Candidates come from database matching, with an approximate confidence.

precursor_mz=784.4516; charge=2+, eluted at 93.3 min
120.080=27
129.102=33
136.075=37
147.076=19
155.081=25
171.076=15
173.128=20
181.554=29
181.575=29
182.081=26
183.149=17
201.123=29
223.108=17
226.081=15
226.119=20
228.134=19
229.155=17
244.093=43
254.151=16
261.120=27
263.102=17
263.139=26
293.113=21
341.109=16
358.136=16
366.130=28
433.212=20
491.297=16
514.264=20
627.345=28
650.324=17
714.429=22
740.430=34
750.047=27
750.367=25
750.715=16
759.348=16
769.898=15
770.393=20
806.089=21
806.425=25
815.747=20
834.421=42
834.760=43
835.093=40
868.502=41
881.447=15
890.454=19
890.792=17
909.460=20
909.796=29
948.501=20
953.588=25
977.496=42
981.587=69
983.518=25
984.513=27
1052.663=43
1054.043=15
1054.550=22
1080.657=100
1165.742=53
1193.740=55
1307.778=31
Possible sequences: {"TVIRPFPGLVINNQ": "firm, 99%"}
Modified residues: none
Calculated monoisotopic mass: 1566.8882 Da
Precursor mass error: +0.3 ppm
Share of listed intensity explained: 38%
Peptide ends: one end was not made by the enzyme
Interpreted peaks: immonium F = 120.080; y1 = 147.076; a2 = 173.128; b2 = 201.123; y2-NH3 = 244.093; y2 = 261.120; y3-NH3 = 358.136; b9 2+ = 491.297; b6 = 714.429; b8 = 868.502; a9 = 953.588; b9 = 981.587; y9-NH3 = 984.513; a10 = 1052.663; b10 = 1080.657; a11 = 1165.742; b11 = 1193.740; b12 = 1307.778

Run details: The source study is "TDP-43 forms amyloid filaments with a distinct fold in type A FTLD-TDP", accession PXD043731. The origin of the sample is Homo sapiens. The proteins underwent chymotrypsin digestion. Instrument: Orbitrap Eclipse (fragmentation by HCD).